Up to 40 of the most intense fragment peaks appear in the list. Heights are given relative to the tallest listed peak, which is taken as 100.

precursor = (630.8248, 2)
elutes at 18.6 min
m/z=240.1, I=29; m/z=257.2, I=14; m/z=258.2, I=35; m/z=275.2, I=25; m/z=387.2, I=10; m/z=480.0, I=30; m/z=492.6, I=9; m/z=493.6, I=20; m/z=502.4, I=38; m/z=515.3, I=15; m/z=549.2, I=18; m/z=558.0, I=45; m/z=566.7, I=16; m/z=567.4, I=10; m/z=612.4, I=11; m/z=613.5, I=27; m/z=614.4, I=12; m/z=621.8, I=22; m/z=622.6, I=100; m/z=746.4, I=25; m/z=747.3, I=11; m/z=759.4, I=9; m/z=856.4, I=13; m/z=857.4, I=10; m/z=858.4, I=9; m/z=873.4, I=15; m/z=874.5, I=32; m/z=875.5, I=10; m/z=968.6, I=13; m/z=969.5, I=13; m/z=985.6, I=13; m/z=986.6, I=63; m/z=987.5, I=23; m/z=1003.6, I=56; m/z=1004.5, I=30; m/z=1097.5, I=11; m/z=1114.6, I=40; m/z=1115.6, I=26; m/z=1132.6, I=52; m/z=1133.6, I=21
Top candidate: KEEKDENIQK
Confidence: very strong, 99%
Modified residues: none | Mass error: -0.6 ppm | Bond coverage: 8 of 9 | Precursor neutral mass: 1259.635 Da
Peak identities:
m/z=240.1, I=29 [b2-H2O]; m/z=257.2, I=14 [y2-H2O]; m/z=258.2, I=35 [b2]; m/z=275.2, I=25 [y2]; m/z=387.2, I=10 [b3]; m/z=480.0, I=30 [unassigned]; m/z=492.6, I=9 [unassigned]; m/z=493.6, I=20 [unassigned]; m/z=502.4, I=38 [y4]; m/z=515.3, I=15 [b4]; m/z=549.2, I=18 [unassigned]; m/z=558.0, I=45 [b9 2+ or y9-H2O 2+]; m/z=566.7, I=16 [y9 2+]; m/z=567.4, I=10 [unassigned]; m/z=612.4, I=11 [b5-H2O]; m/z=613.5, I=27 [unassigned]; m/z=614.4, I=12 [unassigned]; m/z=621.8, I=22 [prec-H2O 2+]; m/z=622.6, I=100 [unassigned]; m/z=746.4, I=25 [y6]; m/z=747.3, I=11 [y6 iso1]; m/z=759.4, I=9 [b6]; m/z=856.4, I=13 [b7-NH3]; m/z=857.4, I=10 [unassigned]; m/z=858.4, I=9 [unassigned]; m/z=873.4, I=15 [b7]; m/z=874.5, I=32 [y7]; m/z=875.5, I=10 [y7 iso1]; m/z=968.6, I=13 [b8-H2O]; m/z=969.5, I=13 [b8-NH3]; m/z=985.6, I=13 [y8-H2O]; m/z=986.6, I=63 [b8]; m/z=987.5, I=23 [b8 iso1]; m/z=1003.6, I=56 [y8]; m/z=1004.5, I=30 [y8 iso1]; m/z=1097.5, I=11 [b9-NH3]; m/z=1114.6, I=40 [b9]; m/z=1115.6, I=26 [b9 iso1]; m/z=1132.6, I=52 [y9]; m/z=1133.6, I=21 [y9 iso1]

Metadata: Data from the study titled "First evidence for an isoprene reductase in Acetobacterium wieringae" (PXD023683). The enzyme used for digestion was trypsin. Spectra were acquired by HCD fragmentation; the instrument was Orbitrap Fusion Lumos. Fragment masses are of low resolution, good to about 0.5 m/z.